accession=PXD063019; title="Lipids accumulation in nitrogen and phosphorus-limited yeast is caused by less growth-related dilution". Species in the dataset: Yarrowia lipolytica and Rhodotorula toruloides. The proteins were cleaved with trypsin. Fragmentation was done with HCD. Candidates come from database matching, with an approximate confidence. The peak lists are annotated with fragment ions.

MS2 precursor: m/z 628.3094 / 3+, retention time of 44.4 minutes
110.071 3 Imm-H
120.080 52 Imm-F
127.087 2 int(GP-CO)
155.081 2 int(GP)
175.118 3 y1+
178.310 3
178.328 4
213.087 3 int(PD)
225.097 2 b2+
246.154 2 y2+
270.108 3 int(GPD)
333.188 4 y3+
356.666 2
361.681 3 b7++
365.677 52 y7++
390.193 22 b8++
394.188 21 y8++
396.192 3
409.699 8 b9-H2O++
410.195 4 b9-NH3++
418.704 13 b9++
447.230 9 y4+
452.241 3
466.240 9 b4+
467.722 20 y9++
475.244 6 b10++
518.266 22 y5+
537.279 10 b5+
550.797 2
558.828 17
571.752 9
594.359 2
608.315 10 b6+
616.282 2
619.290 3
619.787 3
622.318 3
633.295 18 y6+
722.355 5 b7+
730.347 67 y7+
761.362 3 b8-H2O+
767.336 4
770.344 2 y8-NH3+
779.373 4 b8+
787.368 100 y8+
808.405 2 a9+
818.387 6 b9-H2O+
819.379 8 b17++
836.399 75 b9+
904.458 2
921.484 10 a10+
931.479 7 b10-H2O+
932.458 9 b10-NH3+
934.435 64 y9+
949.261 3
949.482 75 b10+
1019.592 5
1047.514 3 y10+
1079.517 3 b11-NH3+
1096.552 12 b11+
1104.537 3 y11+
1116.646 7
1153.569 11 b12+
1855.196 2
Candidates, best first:
1) HSQLAANGGLFGPDANSAR (confident)
Modifications: none
Formula: C79H123N27O27
Intensity explained: 91%
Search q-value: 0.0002
Order taken from the database: H1-S2, Q3-L4